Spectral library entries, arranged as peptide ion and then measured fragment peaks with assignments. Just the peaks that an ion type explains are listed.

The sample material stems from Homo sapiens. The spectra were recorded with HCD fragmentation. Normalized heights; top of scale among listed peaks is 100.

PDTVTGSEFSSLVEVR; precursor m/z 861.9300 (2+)
120.081 7 immonium F
173.129 7 int. TV-CO
175.120 17 y1
185.093 9 a2
201.124 7 int. TV
213.088 37 b2
274.188 19 y2
296.125 30 b3-H2O
314.136 55 b3
385.208 20 a4
395.195 19 b4-H2O
403.230 9 y3
413.204 17 b4
496.242 13 b5-H2O
502.298 9 y4
514.259 9 b5
615.379 6 y5
702.424 10 y6
789.450 23 y7
852.930 15 parent-H2O 2+
936.521 30 y8
1065.565 21 y9
1152.596 24 y10
1209.625 68 y11
1292.662 6 y12-H2O
1310.665 100 y12
1409.733 16 y13
1510.787 10 y14
Certainty: 90%

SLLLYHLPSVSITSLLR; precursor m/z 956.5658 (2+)
110.072 2 immonium H
173.128 4 a2
175.119 3 y1
199.179 1 int. LL-CO
201.123 6 b2
223.155 2 int. HL-CO
227.174 1 int. LL
251.150 7 int. HL
273.132 1 int. YH-CO
288.200 1 y2
296.197 2 b3-H2O
301.130 4 int. YH
314.207 18 b3
399.297 2 a4
409.281 4 b4-H2O
414.213 9 int. LYH
427.291 9 b4
488.318 1 y4
527.296 3 int. LLYH
562.360 3 a5
572.344 4 b5-H2O
589.365 2 y5
590.356 5 b5
661.892 3 y12 2+
699.418 8 a6
709.403 6 b6-H2O
727.413 28 b6
743.423 3 y13 2+
789.482 6 y7
799.964 2 y14 2+
812.502 8 a7
822.489 6 b7-H2O
840.497 53 b7
856.509 2 y15 2+
888.550 1 y8
1054.620 1 y10-H2O
1072.635 100 y10
1123.659 1 b10
1185.721 23 y11
1322.778 17 y12
1485.840 5 y13
Certainty: 99%

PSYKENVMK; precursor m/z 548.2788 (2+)
104.053 17 immonium M
129.103 100 y1-H2O
130.087 37 y1-NH3
136.076 36 immonium Y
147.113 52 y1
157.097 38 a2
167.081 12 b2-H2O
185.092 32 b2
186.124 8 int. NV-CO
214.119 6 int. NV
278.153 25 y2
292.165 7 int. YK
325.149 4 int. ENV-H2O
330.145 7 b3-H2O
343.162 12 int. ENV
348.155 6 b3
456.237 6 y7 2+
471.254 9 int. KENV
476.250 5 b4
491.266 13 y4
499.752 11 y8 2+
587.279 6 b5-H2O
602.300 10 y5-H2O
620.306 25 y5
719.335 11 b6
748.404 26 y6
790.407 5 a7
818.404 15 b7
911.467 25 y7
949.439 5 b8
981.468 6 y8-NH3
998.500 42 y8
Certainty: 99%

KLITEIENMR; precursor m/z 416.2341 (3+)
158.093 3 y1-NH3
175.120 19 y1
197.130 7 int. IT-H2O
203.103 2 int. TE-CO
213.088 2 int. TE-H2O
215.140 5 int. IT
226.083 2 int. EN-H2O
231.099 5 int. TE
242.187 4 b2
243.135 5 int. EI
244.093 2 int. EN
284.180 4 b5-H2O 2+
289.134 3 y2-NH3
306.161 14 y2
326.172 3 int. ITE-H2O
327.277 2 a3
331.670 8 y5 2+
337.262 4 b3-H2O
344.183 5 int. ITE
355.272 14 b3
403.178 5 y3-NH3
420.204 64 y3
438.309 17 b4-H2O
456.320 9 b4
457.266 2 int. LITE
531.237 21 y4-H2O
549.248 100 y4
557.368 6 a5
567.353 13 b5-H2O
585.363 69 b5
662.331 18 y5
670.456 2 a6
680.440 4 b6-H2O
698.447 16 b6
773.365 2 y6-H2O
Certainty: 99%

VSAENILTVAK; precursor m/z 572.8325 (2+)
129.102 22 y1-H2O
130.087 9 y1-NH3
131.082 13 int. SA-CO
147.113 23 y1
159.077 20 int. SA
159.113 69 a2
169.097 46 b2-H2O
173.092 12 int. AE-CO
187.108 51 b2
200.139 11 y2-H2O
201.087 22 int. AE
201.124 5 y2-NH3
218.150 33 y2
240.135 42 b3-H2O
244.093 5 int. EN
258.144 9 b3
288.119 13 int. SAE
315.131 12 int. AEN
317.218 19 y3
359.194 5 a4
387.190 6 b4
402.165 5 int. SAEN
418.267 54 y4
428.214 12 int. AENI
484.206 6 b5-NH3
531.351 75 y5
644.435 27 y6
758.478 74 y7
810.432 5 b8-H2O
869.502 9 y8-H2O
887.519 67 y8
958.560 91 y9
1027.572 10 y10-H2O
1045.588 100 y10
Certainty: 99%